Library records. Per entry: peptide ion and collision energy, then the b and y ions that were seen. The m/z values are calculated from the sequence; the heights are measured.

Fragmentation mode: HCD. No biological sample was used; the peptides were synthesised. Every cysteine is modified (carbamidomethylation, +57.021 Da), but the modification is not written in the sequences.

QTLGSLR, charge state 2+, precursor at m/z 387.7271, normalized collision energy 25
175.119	8	y1
230.114	5	b2
273.174	12	y5 2+
288.203	8	y2
375.235	16	y3
432.257	100	y4
545.341	57	y5
646.388	12	y6

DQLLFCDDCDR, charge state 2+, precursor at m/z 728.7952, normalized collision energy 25
175.119	3	y1
244.093	77	b2
290.146	1	y2
357.177	75	b3
450.177	5	y3
470.261	20	b4
494.168	5	y7 2+
550.710	3	y8 2+
565.203	6	y4
607.252	8	y9 2+
617.329	5	b5
680.230	11	y5
840.261	47	y6
987.329	100	y7
1100.414	46	y8
1213.498	19	y9

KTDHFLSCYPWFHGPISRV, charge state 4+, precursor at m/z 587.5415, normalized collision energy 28
118.086	12	y1
241.622	2	b4 2+
286.182	2	y5 2+
315.156	11	b5 2+
361.219	3	y3
371.698	18	b6 2+
383.222	14	y7 2+
399.217	11	y10 3+
415.214	9	b7 2+
453.572	3	y11 3+
456.756	6	y8 2+
482.236	22	b4
495.229	9	b8 2+
549.796	9	y9 2+
571.356	18	y5
573.929	4	b13 3+
576.761	12	b9 2+
592.937	4	b14 3+
598.322	100	y10 2+
625.287	5	b10 2+
628.378	34	y6
668.330	5	y16 3+
679.854	21	y11 2+
718.327	5	b11 2+
740.355	13	y18 3+
742.388	4	b6
759.869	15	y12 2+
765.437	18	y7
791.861	4	b12 2+
803.385	43	y13 2+
829.420	3	b7
859.927	13	y14 2+
912.505	9	y8
933.461	3	y15 2+
989.451	4	b8
1152.514	2	b9
1195.637	5	y10

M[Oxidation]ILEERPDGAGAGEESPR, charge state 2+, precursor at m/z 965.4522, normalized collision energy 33
175.119	13	y1
261.127	8	b2
272.172	14	y2
359.204	30	y3
374.211	6	b3
488.246	21	y4
571.757	3	y12 2+
649.808	24	y13 2+
674.310	3	y6
714.329	36	y14 2+
745.348	3	y7
788.397	3	b6
802.369	8	y8
835.392	3	y16 2+
873.406	3	y9
891.935	10	y17 2+
930.428	100	y10
1000.477	14	b8
1045.454	3	y11
1142.507	36	y12

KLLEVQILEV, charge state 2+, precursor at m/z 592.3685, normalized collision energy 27
118.086	20	y1
242.186	2	b2
247.129	19	y2
355.270	4	b3
356.224	17	b6 2+
360.213	9	y3
412.766	13	b7 2+
469.308	10	b8 2+
473.297	2	y4
484.313	7	b4
533.829	5	b9 2+
583.381	16	b5
601.356	4	y5
711.440	41	b6
824.524	100	b7
937.608	77	b8
1066.651	38	b9

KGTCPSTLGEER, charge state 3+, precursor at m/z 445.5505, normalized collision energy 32
175.119	18	y1
186.124	2	b2
287.171	2	b3
302.158	4	y5 2+
304.162	32	y2
433.204	8	y3
447.202	33	b4
490.226	100	y4
544.255	2	b5
603.310	32	y5
631.287	5	b6
704.357	20	y6
732.334	20	b7
791.389	4	y7

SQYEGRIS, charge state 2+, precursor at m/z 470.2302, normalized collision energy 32
216.098	43	b2
375.235	2	y3
379.161	4	b3
417.709	5	b7 2+
432.257	39	y4
561.299	35	y5
724.362	100	y6

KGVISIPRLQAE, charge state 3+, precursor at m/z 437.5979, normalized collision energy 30
148.060	53	y1
186.124	2	b2
219.098	21	y2
285.192	11	b3
357.201	11	y6 2+
398.276	16	b4
426.277	8	b8 2+
460.240	1	y4
482.819	4	b9 2+
485.308	71	b5
546.848	55	b10 2+
582.367	20	b11 2+
598.392	11	b6
616.341	2	y5
713.394	100	y6
851.546	4	b8
1092.689	1	b10

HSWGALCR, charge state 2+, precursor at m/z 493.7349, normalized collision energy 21
175.119	4	y1
225.098	83	b2
335.150	2	y2
411.178	11	b3
425.205	2	y7 2+
448.234	6	y3
468.199	2	b4
519.271	4	y4
539.236	3	b5
576.292	36	y5
652.320	3	b6
762.372	100	y6
812.351	3	b7
849.404	79	y7